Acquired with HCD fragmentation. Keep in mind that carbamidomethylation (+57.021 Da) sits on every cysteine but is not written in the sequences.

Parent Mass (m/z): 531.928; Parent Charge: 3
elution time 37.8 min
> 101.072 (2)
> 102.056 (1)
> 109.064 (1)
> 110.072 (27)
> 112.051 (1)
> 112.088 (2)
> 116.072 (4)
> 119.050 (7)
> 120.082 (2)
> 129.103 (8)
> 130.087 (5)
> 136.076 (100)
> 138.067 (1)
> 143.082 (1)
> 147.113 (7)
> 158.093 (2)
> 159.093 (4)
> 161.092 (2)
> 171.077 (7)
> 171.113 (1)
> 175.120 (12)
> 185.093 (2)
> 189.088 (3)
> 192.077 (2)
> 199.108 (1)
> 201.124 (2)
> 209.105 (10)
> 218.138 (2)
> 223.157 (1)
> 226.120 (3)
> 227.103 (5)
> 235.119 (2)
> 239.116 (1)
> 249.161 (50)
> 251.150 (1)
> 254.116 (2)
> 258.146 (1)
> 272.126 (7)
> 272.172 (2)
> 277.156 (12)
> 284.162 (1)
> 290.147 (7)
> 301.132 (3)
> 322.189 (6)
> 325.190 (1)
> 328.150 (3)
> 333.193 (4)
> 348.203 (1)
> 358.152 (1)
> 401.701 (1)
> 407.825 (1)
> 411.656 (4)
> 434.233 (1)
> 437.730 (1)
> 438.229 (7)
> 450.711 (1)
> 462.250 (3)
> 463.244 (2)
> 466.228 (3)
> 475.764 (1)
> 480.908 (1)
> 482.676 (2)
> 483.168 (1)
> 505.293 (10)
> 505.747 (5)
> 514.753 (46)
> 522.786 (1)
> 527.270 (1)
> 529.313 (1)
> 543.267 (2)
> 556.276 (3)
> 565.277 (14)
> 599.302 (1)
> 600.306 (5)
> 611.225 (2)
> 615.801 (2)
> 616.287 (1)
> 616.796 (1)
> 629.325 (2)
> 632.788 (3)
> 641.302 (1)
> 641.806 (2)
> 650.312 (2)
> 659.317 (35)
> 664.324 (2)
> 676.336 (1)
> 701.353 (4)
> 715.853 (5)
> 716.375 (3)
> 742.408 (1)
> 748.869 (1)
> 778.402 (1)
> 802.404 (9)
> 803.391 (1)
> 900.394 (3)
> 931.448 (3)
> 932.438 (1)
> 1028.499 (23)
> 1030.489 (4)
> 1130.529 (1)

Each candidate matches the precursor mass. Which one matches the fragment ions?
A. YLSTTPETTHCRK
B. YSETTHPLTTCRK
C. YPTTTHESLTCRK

YLSTTPETTHCRK (A). Tally of matched b and y ions: 15 for A, 4 for B and 5 for C.

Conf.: 0.99
Labelled peaks: imm E 102.056, imm H 110.072, imm R-NH3 112.088, y1-H2O 129.103, y1-NH3 130.087, imm Y 136.076, y1 147.113, internal ST-CO 161.092, internal ST-H2O 171.077, internal TP-CO 171.113, internal ST 189.088, internal TP 199.108, internal LS 201.124, internal PE 227.103, internal TH 239.116, a2 249.161, b2 277.156, internal TPE 328.150, y6 2+ 401.701, y3 463.244, y7 2+ 466.228, y8-H2O 2+ 505.747, y8 2+ 514.753, y9-H2O 2+ 556.276, y9 2+ 565.277, y4 600.306, y10 2+ 615.801, y11-H2O 2+ 650.312, y11 2+ 659.317, y5 701.353, y12 2+ 715.853, y6 802.404, y7 931.448, y8 1028.499